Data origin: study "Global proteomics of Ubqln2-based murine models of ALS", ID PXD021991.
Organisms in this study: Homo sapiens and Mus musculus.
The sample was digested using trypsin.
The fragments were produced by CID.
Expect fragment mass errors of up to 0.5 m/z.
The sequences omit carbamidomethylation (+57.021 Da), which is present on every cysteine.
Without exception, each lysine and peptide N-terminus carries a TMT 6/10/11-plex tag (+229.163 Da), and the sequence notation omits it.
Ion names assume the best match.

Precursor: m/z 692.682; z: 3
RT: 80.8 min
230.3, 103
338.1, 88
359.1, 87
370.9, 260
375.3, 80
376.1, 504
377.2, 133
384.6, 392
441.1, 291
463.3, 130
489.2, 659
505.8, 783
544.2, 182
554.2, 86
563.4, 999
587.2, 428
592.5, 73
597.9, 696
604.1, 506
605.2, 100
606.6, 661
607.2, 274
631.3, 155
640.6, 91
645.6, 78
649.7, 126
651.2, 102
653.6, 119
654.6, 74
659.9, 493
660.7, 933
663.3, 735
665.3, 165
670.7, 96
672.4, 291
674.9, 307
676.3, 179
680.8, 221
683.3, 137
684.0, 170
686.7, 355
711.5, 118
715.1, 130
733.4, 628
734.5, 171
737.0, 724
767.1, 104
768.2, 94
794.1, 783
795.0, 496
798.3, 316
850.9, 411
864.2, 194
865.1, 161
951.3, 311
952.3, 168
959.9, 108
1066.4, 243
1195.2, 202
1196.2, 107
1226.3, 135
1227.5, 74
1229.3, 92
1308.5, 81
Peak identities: 376.1 y1 +K, 489.2 y2 +L, 604.1 y3 +D, 733.4 y4 +E, 951.3 y6 +SM, 1066.4 y7 +D, 1308.5 y9 +LE, 767.1 y11(2+) +SH, 359.1 b1 +E, 544.2 b3 +GQ, 631.3 b4 +S, 384.6 b5(2+) +H, 441.1 b6(2+) +L, 505.8 b7(2+) +E, 563.4 b8(2+) +D, 606.6 b9(2+) +S, 672.4 b10(2+) +M, 737.0 b11(2+) +E, 794.1 b12(2+) +D, 850.9 b13(2+) +L, 645.6 y9-18(2+), 663.3 b10-18(2+), 554.2 b8-18(2+) or y12(3+), 597.9 y8(2+) or b9-18(2+), 864.2 y5 or b6-17, 686.7 prec-18(3+), 377.2 y1+i, 605.2 y3+i, 734.5 y4+i, 952.3 y6+i
Sequence: EGQSHLEDSMEDLK
Assignment confidence: firm
Next best: none
PTMs: only the fixed ones; Formula: C81[13C]8H144N20[15N]2O32S; Calculated monoisotopic mass: 2075.0247 Da; Observed mass: 2075.024 Da; Order taken from the database: G2-Q3